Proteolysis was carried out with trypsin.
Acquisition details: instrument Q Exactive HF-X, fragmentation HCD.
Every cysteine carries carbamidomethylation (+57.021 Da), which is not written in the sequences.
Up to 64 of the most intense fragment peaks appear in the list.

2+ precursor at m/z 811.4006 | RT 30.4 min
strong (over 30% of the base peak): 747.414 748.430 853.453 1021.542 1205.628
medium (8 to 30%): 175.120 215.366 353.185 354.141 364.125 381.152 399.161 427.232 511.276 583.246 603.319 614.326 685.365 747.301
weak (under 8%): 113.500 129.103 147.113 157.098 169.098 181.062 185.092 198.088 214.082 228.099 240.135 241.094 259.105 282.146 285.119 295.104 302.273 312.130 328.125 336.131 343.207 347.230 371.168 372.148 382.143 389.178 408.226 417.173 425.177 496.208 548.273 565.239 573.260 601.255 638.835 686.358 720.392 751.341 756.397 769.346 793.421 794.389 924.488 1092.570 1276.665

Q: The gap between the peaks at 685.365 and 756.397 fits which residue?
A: A gap of 71.032 fits alanine (A), residue mass 71.037.

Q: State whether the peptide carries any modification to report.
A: Yes. Modification list: oxidation on P7.

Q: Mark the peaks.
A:
175.120,y1 +R
343.207,y3 +PA
614.326,y6 +PSS
685.365,y7 +A
756.397,y8 +A
853.453,y9 +P
427.232,y9(2+)
924.488,y10 +A
1021.542,y11 +P
511.276,y11(2+)
1092.570,y12 +A
1205.628,y13 +P(ox)
603.319,y13(2+)
1276.665,y14 +A
638.835,y14(2+)
259.105,b4
417.173,b6 +SA
601.255,b8 +P(ox)A
769.346,b10 +PA
241.094,b4-H2O
328.125,b5-H2O
399.161,b6-H2O
583.246,b8-H2O
751.341,b10-H2O
389.178,a6
573.260,a8
157.098,AP(ox)-CO internal
169.098,AP internal
185.092,AP(ox) internal
240.135,APA internal
282.146,P(ox)AP internal
353.185,AP(ox)AP internal
408.226,PAPAA internal

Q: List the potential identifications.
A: GGGSSAP(ox)APAPAAPSSPAR
Est. probability: 90%
Runners-up: nothing close

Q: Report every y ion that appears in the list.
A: y1, y3, y6, y7, y8, y9, y10, y11, y12, y13 and y14.

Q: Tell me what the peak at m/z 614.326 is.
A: You are looking at y6 at m/z 614.326, which corresponds to the last 6 residues (PSSPAR), charge 1+.

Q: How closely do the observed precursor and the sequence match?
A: The theoretical value, m/z 811.4001, yields a relative error of +0.6 ppm.